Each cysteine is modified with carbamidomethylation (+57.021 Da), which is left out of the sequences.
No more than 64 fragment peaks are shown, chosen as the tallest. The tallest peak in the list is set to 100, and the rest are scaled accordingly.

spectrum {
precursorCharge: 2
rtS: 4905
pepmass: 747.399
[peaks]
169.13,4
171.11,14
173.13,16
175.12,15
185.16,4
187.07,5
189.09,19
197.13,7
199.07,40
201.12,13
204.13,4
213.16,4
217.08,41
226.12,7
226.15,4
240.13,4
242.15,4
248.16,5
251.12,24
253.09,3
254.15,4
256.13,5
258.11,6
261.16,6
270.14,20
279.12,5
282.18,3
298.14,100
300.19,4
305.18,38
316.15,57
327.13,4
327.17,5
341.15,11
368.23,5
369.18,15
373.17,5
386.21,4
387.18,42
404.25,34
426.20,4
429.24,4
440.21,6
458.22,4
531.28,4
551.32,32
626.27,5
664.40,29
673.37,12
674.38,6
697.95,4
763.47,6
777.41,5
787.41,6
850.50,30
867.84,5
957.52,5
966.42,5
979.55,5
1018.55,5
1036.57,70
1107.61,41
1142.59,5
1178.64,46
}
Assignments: no ion series assigned
Sequence: unassigned

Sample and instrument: Species: Nitrospira marina Nb-295. Sample conditions: strain: Nb-295; material: cells. The proteins underwent trypsin digestion. Data were collected on Q Exactive.